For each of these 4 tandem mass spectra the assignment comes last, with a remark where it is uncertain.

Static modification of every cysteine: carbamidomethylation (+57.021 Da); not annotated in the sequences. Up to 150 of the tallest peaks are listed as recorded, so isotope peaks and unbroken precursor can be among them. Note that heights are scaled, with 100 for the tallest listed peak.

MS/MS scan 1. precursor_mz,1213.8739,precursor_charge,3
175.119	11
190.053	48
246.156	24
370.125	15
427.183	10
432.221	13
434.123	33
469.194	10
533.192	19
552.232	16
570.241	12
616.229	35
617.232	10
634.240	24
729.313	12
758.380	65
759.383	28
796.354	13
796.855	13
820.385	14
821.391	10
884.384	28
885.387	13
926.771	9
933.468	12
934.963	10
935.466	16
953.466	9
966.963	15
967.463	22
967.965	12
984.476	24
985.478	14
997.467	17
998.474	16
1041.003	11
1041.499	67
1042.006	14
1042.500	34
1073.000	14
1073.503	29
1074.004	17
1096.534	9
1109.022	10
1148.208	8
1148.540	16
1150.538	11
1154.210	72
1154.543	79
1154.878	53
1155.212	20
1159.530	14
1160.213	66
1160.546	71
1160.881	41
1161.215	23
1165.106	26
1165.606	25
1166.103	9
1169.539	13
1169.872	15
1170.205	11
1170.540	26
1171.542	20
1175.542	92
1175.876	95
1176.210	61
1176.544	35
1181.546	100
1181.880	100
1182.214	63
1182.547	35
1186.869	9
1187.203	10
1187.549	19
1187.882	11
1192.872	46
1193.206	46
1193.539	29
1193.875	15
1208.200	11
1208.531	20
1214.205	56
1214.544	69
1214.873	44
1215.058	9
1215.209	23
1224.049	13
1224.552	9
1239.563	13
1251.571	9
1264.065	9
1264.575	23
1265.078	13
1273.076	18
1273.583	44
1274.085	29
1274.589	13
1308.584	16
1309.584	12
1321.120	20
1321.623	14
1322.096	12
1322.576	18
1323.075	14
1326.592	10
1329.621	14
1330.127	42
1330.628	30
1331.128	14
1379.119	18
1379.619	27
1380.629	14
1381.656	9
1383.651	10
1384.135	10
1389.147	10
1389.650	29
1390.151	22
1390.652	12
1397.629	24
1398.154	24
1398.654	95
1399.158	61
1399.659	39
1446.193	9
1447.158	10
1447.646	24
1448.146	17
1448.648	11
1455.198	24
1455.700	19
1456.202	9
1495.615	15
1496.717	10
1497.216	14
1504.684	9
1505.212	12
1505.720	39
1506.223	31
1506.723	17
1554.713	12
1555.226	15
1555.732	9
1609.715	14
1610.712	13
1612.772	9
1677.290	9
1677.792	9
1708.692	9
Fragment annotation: 175.12 y1 +R, 246.16 y2 +A, 432.22 y4 +GE, 758.38 y7 +PTQ, 984.48 y9 +PE, 1041.50 y10 +G, 1170.54 y11 +E, 1495.62 y14 +ASS(ph), 1447.16 y26++, 190.05 b1 +(ac)-M(ox), 434.12 b3 +ED, 533.19 b4 +V, 634.24 b5 +T, 884.38 b7 +LH, 997.47 b8 +I, 1096.53 b9 +V, 966.96 b16++, 1073.00 b18++ +PD, 1239.56 y12-H3PO4, 1326.59 y13-H3PO4, 1397.63 y14-H3PO4, 1609.72 y16-H3PO4, 1273.08 y24-H3PO4++, 1329.62 y25-H3PO4++, 1398.15 y26-H3PO4++, 1505.21 y28-H3PO4++, 370.13 b3-CH4SO, 469.19 b4-CH4SO, 570.24 b5-CH4SO, 616.23 b5-H2O, 729.31 b6-H2O, 820.39 b7-CH4SO, 933.47 b8-CH4SO, 1208.20 precursor-NH3+++, 617.23 b5-H2O isotope, 759.38 y7 isotope, 821.39 b7-CH4SO isotope, 885.39 b7 isotope, 967.46 b16++ isotope, 967.97 b16++ 2nd isotope, 985.48 y9 isotope, 998.47 b8 isotope, 1042.50 y10 isotope, 1073.50 b18++ isotope, 1074.00 b18++ 2nd isotope, 1171.54 y11 isotope, 1208.53 precursor-NH3+++ isotope, 1273.58 y24-H3PO4++ isotope, 1274.09 y24-H3PO4++ 2nd isotope, 1274.59 y24-H3PO4++ 3rd isotope, 1330.13 y25-H3PO4++ isotope, 1330.63 y25-H3PO4++ 2nd isotope, 1331.13 y25-H3PO4++ 3rd isotope, 1447.65 y26++ isotope, 1448.15 y26++ 2nd isotope, 1448.65 y26++ 3rd isotope, 1505.72 y28-H3PO4++ isotope, 1506.22 y28-H3PO4++ 2nd isotope, 1506.72 y28-H3PO4++ 3rd isotope, 1610.71 y16-H3PO4 isotope
Best hit: (ac)-M(ox)EDVTLHIVERPYSGFPDASS(ph)EGPEPTQGEAR [fairly high, 90%]; else (ac)-M(ox)EDVTLHIVERPYSGFPDAS(ph)SEGPEPTQGEAR [very low, 5%]
Elemental formula: C152H232N41O59PS

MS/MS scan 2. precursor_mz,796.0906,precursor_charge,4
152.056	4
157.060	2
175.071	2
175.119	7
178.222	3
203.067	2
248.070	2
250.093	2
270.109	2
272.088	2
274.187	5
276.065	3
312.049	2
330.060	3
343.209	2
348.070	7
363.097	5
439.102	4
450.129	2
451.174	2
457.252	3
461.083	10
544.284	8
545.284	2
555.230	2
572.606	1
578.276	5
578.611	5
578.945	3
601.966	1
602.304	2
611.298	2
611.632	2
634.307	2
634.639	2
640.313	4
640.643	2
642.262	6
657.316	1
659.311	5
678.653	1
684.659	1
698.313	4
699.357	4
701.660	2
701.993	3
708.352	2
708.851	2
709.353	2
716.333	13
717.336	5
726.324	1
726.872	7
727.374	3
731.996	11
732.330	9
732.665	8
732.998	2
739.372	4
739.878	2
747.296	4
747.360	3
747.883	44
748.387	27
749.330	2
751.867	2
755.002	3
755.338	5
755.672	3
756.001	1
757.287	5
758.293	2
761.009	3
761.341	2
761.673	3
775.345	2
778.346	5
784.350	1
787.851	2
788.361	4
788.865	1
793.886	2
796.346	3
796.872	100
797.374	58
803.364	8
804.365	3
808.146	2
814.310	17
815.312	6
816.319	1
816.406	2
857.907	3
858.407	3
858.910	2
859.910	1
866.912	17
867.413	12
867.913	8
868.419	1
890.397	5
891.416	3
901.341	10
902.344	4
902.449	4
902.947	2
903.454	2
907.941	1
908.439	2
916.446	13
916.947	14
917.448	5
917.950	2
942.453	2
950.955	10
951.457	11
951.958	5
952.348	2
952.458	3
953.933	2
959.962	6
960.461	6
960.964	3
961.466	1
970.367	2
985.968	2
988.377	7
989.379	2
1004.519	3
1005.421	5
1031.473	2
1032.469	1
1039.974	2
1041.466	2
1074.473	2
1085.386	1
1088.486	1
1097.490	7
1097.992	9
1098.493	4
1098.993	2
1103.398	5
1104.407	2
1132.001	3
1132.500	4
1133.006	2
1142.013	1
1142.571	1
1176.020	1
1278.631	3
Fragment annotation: 175.12 y1 +R, 274.19 y2 +V, 555.23 y4 +NS(ph), 642.26 y5 +S, 757.29 y6 +D, 814.31 y7 +G, 901.34 y8 +S, 451.17 y8++, 988.38 y9 +S, 1103.40 y10 +D, 778.35 b7, 1004.52 b9 +LL, 1278.63 b11 +HH, 708.35 b12++ +H, 751.87 b13++ +S, 866.91 b15++ +TE, 578.28 b15+++, 916.45 b16++ +V, 611.30 b16+++, 959.96 b17++ +S, 640.31 b17+++, 1039.97 b18++ +C, 1097.49 b19++ +D, 732.00 b19+++, 761.01 b20+++ +S, 343.21 y3-H3PO4, 457.25 y4-H3PO4, 544.28 y5-H3PO4, 659.31 y6-H3PO4, 716.33 y7-H3PO4, 803.36 y8-H3PO4, 890.40 y9-H3PO4, 970.37 y9-H2O, 1005.42 y10-H3PO4, 1085.39 y10-H2O, 270.11 b3-H2O, 793.89 b14-NH3++, 857.91 b15-H2O++, 907.94 b16-NH3++, 950.96 b17-H2O++, 1031.47 b18-NH3++, 1088.49 b19-H2O++, 1132.00 b20-H2O++, 1132.50 b20-NH3++, 1176.02 b21-NH3++, 157.06 internal SS-H2O, 175.07 internal SS, 203.07 internal DS, 248.07 internal SC, 276.07 internal CD, 363.10 internal SCD, 450.13 internal SCDS, 545.28 y5-H3PO4 isotope, 578.61 b15+++ isotope, 578.95 b15+++ 2nd isotope, 611.63 b16+++ isotope, 640.64 b17+++ isotope, 708.85 b12++ isotope, 709.35 b12++ 2nd isotope, 717.34 y7-H3PO4 isotope, 732.33 b19+++ isotope, 732.67 b19+++ 2nd isotope, 733.00 b19+++ 3rd isotope, 758.29 y6 isotope, 761.34 b20+++ isotope, 761.67 b20+++ 2nd isotope, 804.37 y8-H3PO4 isotope, 815.31 y7 isotope, 816.32 y7 2nd isotope, 858.41 b15-H2O++ isotope, 858.91 b15-H2O++ 2nd isotope, 867.41 b15++ isotope, 867.91 b15++ 2nd isotope, 868.42 b15++ 3rd isotope, 902.34 y8 isotope, 908.44 b16-NH3++ isotope, 916.95 b16++ isotope, 917.45 b16++ 2nd isotope, 917.95 b16++ 3rd isotope, 951.46 b17-H2O++ isotope, 951.96 b17-H2O++ 2nd isotope, 952.46 b17-H2O++ 3rd isotope, 960.46 b17++ isotope, 960.96 b17++ 2nd isotope, 961.47 b17++ 3rd isotope, 989.38 y9 isotope, 1097.99 b19++ isotope, 1098.49 b19++ 2nd isotope, 1098.99 b19++ 3rd isotope, 1104.41 y10 isotope, 1133.01 b20-NH3++ isotope
Best hit: (ac)-ASSPHQQLLHHHSTEVSCDSSGDSNS(ph)VR [high, 98%]
Elemental formula: C124H194N43O52PS

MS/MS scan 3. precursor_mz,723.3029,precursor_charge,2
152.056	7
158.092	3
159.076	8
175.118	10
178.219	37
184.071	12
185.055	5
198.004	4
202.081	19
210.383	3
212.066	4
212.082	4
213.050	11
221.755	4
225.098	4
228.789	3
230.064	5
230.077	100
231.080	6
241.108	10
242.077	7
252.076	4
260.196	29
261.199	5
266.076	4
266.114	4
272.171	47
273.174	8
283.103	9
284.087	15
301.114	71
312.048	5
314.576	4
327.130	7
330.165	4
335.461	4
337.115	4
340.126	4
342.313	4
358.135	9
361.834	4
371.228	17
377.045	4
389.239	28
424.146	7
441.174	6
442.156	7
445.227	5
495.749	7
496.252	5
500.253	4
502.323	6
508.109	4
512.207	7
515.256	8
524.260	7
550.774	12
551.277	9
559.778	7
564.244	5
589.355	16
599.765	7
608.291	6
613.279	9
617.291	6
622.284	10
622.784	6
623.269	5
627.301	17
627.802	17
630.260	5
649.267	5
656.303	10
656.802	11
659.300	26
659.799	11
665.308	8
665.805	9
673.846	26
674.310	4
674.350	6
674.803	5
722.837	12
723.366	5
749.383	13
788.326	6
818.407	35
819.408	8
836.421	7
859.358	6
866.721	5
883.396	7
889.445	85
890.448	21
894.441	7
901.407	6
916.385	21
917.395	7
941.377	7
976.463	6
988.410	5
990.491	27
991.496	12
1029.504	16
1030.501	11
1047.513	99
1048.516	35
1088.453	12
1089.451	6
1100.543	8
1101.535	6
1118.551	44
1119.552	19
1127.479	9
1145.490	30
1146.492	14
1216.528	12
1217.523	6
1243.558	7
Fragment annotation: 260.20 y2 +LK, 389.24 y3 +E, 502.32 y4 +I, 589.36 y5 +S, 749.38 y6 +C, 916.39 y7 +S(ph), 1145.49 y10 +GTA, 1216.53 y11 +A, 230.08 b2 +ND, 301.11 b3 +A, 358.14 b4 +G, 371.23 y3-H2O, 818.41 y7-H3PO4, 889.45 y8-H3PO4, 445.23 y8-H3PO4++, 990.49 y9-H3PO4, 495.75 y9-H3PO4++, 1047.51 y10-H3PO4, 1127.48 y10-H2O, 524.26 y10-H3PO4++, 564.24 y10-H2O++, 1118.55 y11-H3PO4, 559.78 y11-H3PO4++, 599.77 y11-H2O++, 617.29 y12-H3PO4++, 212.07 b2-H2O, 213.05 b2-NH3, 283.10 b3-H2O, 284.09 b3-NH3, 340.13 b4-H2O, 441.17 b5-H2O, 442.16 b5-NH3, 512.21 b6-H2O, 202.08 a2, 674.31 precursor-H3PO4++, 159.08 internal GT, 330.17 internal SIE, 231.08 b2 isotope, 261.20 y2 isotope, 496.25 y9-H3PO4++ isotope, 674.80 precursor-H3PO4++ isotope, 819.41 y7-H3PO4 isotope, 890.45 y8-H3PO4 isotope, 917.40 y7 isotope, 991.50 y9-H3PO4 isotope, 1048.52 y10-H3PO4 isotope, 1119.55 y11-H3PO4 isotope, 1146.49 y10 isotope, 1217.52 y11 isotope
Best hit: NDAGTAS(ph)CSIELK [high, 99%]
Elemental formula: C54H93N16O26PS

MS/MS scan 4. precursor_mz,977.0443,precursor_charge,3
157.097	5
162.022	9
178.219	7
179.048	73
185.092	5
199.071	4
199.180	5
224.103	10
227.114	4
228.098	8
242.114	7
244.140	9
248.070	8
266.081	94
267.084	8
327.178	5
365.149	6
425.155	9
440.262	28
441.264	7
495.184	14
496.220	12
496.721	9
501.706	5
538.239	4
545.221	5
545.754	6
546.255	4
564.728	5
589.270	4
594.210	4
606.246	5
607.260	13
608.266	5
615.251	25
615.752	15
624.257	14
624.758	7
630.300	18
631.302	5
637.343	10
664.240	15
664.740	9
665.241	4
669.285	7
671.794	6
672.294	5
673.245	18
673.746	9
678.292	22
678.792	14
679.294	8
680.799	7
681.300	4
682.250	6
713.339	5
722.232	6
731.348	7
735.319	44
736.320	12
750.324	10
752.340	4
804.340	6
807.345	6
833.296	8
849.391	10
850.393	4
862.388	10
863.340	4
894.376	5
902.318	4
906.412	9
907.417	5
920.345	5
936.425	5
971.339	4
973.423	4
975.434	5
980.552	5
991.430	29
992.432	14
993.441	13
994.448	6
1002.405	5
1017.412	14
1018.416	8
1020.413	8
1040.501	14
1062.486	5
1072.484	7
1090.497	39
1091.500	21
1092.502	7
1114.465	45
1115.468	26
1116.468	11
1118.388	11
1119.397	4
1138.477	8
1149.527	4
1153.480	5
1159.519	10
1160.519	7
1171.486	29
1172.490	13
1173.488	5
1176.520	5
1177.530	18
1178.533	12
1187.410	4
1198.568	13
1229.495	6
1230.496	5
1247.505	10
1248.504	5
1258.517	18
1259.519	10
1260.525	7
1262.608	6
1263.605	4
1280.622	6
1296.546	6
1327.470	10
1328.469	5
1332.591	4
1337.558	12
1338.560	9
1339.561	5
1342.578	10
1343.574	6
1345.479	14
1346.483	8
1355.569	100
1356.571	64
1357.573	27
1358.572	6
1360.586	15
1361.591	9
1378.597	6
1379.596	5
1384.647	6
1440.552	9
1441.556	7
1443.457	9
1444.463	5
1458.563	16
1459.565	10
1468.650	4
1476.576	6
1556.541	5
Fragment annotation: 179.05 y1 +C, 266.08 y2 +S, 365.15 y3 +V, 863.34 y7, 1017.41 y9 +PG, 1114.47 y10 +P, 1171.49 y11 +G, 1258.52 y12 +S, 1355.57 y13 +P, 678.29 y13++, 1468.65 y14 +L, 244.14 b2 +SR, 425.16 b3 +T(ph), 538.24 b4 +L, 833.30 b6 +S(ph)Q, 248.07 y2-H2O, 1153.48 y11-H2O, 1337.56 y13-H2O, 669.29 y13-H2O++, 227.11 b2-NH3, 327.18 b3-H3PO4, 440.26 b4-H3PO4, 607.26 b5-H3PO4, 735.32 b6-H3PO4, 902.32 b7-H3PO4, 1118.39 b9-H3PO4, 1443.46 b12-H2O, 682.25 b12-H3PO4++, 722.23 b12-H2O++, 1476.58 b13-H3PO4, 1556.54 b13-H2O, 157.10 internal PS-CO, 185.09 internal PS, 224.10 internal PSG-H2O, 242.11 internal PSG, 267.08 y2 isotope, 441.26 b4-H3PO4 isotope, 608.27 b5-H3PO4 isotope, 678.79 y13++ isotope, 679.29 y13++ 2nd isotope, 736.32 b6-H3PO4 isotope, 1018.42 y9 isotope, 1115.47 y10 isotope, 1116.47 y10 2nd isotope, 1119.40 b9-H3PO4 isotope, 1172.49 y11 isotope, 1173.49 y11 2nd isotope, 1259.52 y12 isotope, 1260.53 y12 2nd isotope, 1338.56 y13-H2O isotope, 1339.56 y13-H2O 2nd isotope, 1356.57 y13 isotope, 1357.57 y13 2nd isotope, 1358.57 y13 3rd isotope, 1444.46 b12-H2O isotope
Best hit: SRT(ph)LS(ph)QS(ph)SESGTLPSGPPGHTMEVSC [low, 55%]; else S(ph)RTLS(ph)QS(ph)SESGTLPSGPPGHTMEVSC [very low, 30%]; else SRT(ph)LS(ph)QSS(ph)ESGTLPSGPPGHTMEVSC [very low, 5%]

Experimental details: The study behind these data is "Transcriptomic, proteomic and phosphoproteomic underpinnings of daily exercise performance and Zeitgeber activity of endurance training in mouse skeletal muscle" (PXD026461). The sample derives from Mus musculus. The study asks how exercise at different times of day affects endurance capacity and signaling in mouse skeletal muscle, and whether timed voluntary wheel running resets the circadian clock. Muscle from mice exercised at different daytimes was profiled by transcriptomics, TMT proteomics and phosphoproteomics.